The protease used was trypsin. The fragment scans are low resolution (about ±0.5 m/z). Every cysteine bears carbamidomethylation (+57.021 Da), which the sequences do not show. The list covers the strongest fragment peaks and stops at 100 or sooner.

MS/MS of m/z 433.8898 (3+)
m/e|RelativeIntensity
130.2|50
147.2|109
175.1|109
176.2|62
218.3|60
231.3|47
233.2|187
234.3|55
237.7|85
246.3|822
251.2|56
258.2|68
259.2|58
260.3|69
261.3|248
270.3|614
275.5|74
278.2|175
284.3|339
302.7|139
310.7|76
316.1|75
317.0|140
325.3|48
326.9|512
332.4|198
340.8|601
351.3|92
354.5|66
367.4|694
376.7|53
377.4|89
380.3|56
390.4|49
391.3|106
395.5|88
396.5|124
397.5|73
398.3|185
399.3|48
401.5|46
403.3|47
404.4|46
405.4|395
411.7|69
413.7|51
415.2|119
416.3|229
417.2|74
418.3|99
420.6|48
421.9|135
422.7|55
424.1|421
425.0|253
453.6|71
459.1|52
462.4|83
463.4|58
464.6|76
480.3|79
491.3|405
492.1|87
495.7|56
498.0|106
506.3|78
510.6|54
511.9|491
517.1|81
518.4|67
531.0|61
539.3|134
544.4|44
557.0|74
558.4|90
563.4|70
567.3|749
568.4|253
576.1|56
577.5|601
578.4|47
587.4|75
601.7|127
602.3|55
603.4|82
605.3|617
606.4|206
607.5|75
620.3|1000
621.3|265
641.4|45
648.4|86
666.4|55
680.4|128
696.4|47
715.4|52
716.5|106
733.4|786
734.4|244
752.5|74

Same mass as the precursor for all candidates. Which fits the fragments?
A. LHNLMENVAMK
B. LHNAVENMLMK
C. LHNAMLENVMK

C
b and y ions matched: 7 for A, 9 for B and 19 for C.

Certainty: 99%
Labelled peaks:
| m/z | ion |
|---|---|
| 147.2 | y1 |
| 278.2 | y2 |
| 377.4 | y3 |
| 491.3 | y4 |
| 246.3 | y4^2 |
| 620.3 | y5 |
| 733.4 | y6 |
| 367.4 | y6^2 |
| 251.2 | b2 |
| 567.3 | b5 |
| 284.3 | b5^2 |
| 680.4 | b6 |
| 340.8 | b6^2 |
| 405.4 | b7^2 |
| 462.4 | b8^2 |
| 511.9 | b9^2 |
| 577.5 | b10^2 |
| 233.2 | b2-H2O |
| 418.3 | b4-H2O |
| 396.5 | y10^3 or b7-H2O^2 |
| 492.1 | y4 iso1 |
| 568.4 | b5 iso1 |
| 621.3 | y5 iso1 |
| 734.4 | y6 iso1 |